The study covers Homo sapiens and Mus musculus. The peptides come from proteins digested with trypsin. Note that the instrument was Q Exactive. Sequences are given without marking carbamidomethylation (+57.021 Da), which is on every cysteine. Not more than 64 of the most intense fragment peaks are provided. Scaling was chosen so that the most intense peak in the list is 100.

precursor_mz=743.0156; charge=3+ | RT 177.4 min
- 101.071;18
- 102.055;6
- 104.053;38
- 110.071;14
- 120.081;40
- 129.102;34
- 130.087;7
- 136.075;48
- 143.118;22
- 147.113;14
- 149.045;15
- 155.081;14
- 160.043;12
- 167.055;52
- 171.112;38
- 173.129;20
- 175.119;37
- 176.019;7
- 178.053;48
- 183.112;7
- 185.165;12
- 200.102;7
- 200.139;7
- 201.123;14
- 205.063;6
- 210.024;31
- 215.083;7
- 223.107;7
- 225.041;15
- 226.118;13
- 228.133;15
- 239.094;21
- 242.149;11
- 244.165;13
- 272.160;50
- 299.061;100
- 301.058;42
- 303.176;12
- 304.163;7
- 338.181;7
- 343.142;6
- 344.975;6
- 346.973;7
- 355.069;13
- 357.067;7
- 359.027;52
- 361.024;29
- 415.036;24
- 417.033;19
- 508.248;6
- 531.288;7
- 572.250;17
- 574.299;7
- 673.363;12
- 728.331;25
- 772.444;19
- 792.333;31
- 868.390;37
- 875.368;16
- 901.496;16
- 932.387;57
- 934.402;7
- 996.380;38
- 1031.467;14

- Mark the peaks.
  101.07 imm Q | 104.05 imm M | 120.08 imm F | 136.08 imm Y | 143.12 a2 | 171.11 b2 | 175.12 y1 | 228.13 VGA internal | 242.15 b3 | 304.16 GFV internal | 338.18 y2 | 508.25 y4-64 | 572.25 y4 | 574.30 b6 | 673.36 b7 | 728.33 y6-64 | 772.44 b8 | 792.33 y6 | 875.37 y7-64 | 932.39 y8-64 | 996.38 y8

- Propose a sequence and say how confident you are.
  VAAQGFVVGAMTVGM(+15.99)GYSM(+15.99)YR, very high

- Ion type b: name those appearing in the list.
  b2, b3, b6, b7 and b8.